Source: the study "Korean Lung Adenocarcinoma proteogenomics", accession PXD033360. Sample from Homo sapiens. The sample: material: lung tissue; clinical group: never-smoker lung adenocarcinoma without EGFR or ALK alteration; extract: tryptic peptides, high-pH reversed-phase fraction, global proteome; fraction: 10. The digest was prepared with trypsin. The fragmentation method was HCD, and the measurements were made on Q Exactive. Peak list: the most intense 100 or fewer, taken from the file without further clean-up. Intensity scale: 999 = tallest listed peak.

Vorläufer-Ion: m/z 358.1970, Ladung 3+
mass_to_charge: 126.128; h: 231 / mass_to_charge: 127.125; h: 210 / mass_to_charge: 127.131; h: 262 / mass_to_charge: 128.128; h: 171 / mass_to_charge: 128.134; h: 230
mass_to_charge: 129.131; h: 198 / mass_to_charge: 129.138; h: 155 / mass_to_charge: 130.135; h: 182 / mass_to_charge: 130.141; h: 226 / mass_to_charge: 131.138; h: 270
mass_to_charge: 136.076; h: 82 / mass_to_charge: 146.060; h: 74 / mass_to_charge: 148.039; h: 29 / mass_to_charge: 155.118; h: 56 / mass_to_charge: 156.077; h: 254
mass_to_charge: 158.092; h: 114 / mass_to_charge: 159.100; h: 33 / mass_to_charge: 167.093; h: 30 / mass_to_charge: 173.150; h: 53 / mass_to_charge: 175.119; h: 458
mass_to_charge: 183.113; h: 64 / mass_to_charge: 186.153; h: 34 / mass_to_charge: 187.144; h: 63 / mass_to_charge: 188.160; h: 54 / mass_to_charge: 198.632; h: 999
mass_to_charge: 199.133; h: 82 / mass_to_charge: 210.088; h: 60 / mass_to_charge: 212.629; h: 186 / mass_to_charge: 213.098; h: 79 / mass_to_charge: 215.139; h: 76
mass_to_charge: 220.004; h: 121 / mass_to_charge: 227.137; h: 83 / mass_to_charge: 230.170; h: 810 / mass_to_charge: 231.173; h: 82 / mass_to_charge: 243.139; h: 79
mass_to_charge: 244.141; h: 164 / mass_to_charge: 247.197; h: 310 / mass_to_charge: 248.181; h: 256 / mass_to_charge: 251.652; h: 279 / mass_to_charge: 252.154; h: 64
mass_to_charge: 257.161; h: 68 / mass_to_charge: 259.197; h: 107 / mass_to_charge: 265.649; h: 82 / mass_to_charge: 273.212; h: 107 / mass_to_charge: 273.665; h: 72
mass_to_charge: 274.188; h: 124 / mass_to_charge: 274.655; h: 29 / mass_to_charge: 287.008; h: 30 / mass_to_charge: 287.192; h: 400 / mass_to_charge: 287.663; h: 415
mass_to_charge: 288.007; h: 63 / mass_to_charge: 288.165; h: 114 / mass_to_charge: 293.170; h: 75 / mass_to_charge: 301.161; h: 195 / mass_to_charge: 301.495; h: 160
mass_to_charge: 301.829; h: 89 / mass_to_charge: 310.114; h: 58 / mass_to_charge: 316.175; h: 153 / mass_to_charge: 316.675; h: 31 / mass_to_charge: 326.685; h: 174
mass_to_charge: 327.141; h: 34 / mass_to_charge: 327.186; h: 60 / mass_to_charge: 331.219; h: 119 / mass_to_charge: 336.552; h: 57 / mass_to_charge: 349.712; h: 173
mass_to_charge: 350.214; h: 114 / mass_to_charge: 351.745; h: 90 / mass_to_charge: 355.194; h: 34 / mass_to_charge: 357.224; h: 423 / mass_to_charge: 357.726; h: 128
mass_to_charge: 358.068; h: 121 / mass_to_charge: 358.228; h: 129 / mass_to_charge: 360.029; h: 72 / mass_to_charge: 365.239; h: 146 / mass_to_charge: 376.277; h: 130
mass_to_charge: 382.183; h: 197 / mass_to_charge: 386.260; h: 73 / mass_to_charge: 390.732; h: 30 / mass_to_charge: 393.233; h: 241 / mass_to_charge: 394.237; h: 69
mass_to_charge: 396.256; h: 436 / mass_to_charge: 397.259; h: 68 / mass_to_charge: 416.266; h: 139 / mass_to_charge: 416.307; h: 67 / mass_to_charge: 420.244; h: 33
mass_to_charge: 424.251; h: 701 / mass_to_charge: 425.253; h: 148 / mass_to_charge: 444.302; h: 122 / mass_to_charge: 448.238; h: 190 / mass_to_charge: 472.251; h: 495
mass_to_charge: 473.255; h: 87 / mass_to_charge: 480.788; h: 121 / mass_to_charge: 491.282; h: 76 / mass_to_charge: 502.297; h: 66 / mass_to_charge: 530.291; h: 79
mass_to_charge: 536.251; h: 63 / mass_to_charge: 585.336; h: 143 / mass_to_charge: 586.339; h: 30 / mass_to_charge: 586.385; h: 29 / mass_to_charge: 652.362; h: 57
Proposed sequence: [+229.1629]-GHLDM[+15.9949]VR
Probability: 99%
Mods: a TMT 6/10/11-plex tag on the N-terminus and oxidation on M5
Elemental formula: C42[13C]4H78N13[15N]O13S
Theoretical neutral mass: 1071.5698 Da
Intensity explained: 49%
Protein match: Ankyrin repeat and KH domain-containing protein 1 (ANKHD1, Q8IWZ3)
Position in protein: 383-389
Order not shown by the fragments: none
Labelled peaks:
ion	m/z
reporter	126.128
reporter	127.125
reporter	127.131
reporter	128.128
reporter	128.134
reporter	129.131
reporter	129.138
reporter	130.135
reporter	130.141
reporter	131.138
y1-NH3	158.092
y1	175.119
b2++	212.629
whole tag	230.170
whole tag isotope	231.173
y2-NH3	257.161
a1	259.197
y2	274.188
b1	287.192
b4++	326.685
b4++ isotope	327.186
y3-CH4SO	357.224
y3-CH4SO isotope	358.228
a2	396.256
a2 isotope	397.259
b2	424.251
b2 isotope	425.253
y4-CH4SO	472.251
y4-CH4SO isotope	473.255
y4	536.251
y5-CH4SO	585.336
y5-CH4SO isotope	586.339
b4	652.362